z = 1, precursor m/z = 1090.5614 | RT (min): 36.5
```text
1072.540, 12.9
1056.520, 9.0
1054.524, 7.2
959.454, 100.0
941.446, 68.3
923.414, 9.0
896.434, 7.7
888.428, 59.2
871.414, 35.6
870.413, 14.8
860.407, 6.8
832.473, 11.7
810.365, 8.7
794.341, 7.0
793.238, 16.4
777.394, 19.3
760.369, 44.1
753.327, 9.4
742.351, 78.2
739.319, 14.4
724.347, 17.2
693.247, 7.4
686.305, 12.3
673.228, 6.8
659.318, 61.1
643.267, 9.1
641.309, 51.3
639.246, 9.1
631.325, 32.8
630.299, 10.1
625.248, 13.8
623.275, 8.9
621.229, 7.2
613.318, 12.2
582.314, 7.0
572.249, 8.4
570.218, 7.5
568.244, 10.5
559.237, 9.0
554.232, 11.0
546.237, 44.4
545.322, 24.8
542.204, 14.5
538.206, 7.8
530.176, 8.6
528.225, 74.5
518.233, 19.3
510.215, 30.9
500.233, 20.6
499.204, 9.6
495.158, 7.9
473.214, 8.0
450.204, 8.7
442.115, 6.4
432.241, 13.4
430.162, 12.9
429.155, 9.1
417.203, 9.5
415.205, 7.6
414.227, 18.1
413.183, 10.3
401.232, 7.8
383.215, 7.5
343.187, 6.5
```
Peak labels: 401.232 = TSVL internal; 414.227 = y4-H2O; 432.241 = y4; 528.225 = b5-H2O; 545.322 = y5; 546.237 = b5; 631.325 = a6; 641.309 = b6-H2O; 659.318 = b6; 742.351 = b7-H2O; 760.369 = b7; 832.473 = y8; 870.413 = b8-H2O; 871.414 = b8-NH3; 888.428 = b8; 941.446 = b9-H2O; 959.454 = b9; 1072.540 = prec-H2O
First choice: EETSVLTQAL
Assignment confidence: high, 99%
Modifications: none
Formula: C46H79N11O19
Calculated mass: 1089.5554 Da
Precursor mass error: -1.1 ppm
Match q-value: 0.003
Residues whose order the peaks leave open: T3-V5

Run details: The biological material was derived from Homo sapiens. Experimental condition: material: pleural effusion cells; clinical group: epithelioid malignant pleural mesothelioma; extract: HLA class I peptides (W6/32 immunoprecipitation). Protease digestion: not performed. The instrument in this experiment was Bruker Daltonics timsTOF series.